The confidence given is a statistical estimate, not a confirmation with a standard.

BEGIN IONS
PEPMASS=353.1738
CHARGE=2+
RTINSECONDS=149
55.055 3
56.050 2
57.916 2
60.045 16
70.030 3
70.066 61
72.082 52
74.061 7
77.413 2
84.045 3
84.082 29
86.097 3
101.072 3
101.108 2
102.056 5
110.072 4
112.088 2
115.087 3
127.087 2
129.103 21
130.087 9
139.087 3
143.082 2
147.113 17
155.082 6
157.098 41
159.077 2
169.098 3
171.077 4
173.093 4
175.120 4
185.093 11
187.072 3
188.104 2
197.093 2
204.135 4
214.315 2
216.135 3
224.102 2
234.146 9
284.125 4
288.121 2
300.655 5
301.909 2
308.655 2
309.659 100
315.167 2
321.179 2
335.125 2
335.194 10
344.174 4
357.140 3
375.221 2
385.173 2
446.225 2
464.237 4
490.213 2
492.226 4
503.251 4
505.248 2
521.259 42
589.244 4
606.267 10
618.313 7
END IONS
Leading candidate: SPGETSK
Estimated confidence: 0.99
Mods: none; Chemical formula: C28H48N8O13; Calculated mass: 704.3341 Da; Mass error: -1.5 ppm; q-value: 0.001; From protein: NSFL1 cofactor p47 (NSFL1C, Q9UNZ2); Measured neutral mass: 704.333 Da
Labelled peaks: y1 at 147.113, y2 at 234.146, y3 at 335.194, y4 at 464.237, y5 at 521.259, y6 at 618.313, y6++ at 309.659, b2 at 185.093, y1-H2O at 129.103, y1-NH3 at 130.087, y2-H2O at 216.135, y4-H2O at 446.225, y5-H2O at 503.251, y6-H2O++ at 300.655, b3-H2O at 224.102, a1 at 60.045, a2 at 157.098, parent-H2O++ at 344.174, int PG-CO at 127.087, int PG at 155.082, int GE-CO at 159.077, int GE at 187.072, int PGE at 284.125, int GET at 288.121, int PGET at 385.173, imm P at 70.066, imm T at 74.061, imm E-H2O at 84.045, imm K-NH3 at 84.082, imm K at 101.108, imm E at 102.056

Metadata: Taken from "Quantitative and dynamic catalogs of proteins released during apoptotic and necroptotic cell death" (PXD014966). Material from Homo sapiens was analysed. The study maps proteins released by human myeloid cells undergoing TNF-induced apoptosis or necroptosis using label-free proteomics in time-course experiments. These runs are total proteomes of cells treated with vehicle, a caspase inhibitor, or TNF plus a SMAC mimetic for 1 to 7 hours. Sample details: time: 7 h; method: label-free. Peptides were generated by digestion with trypsin. Fragmentation used: HCD.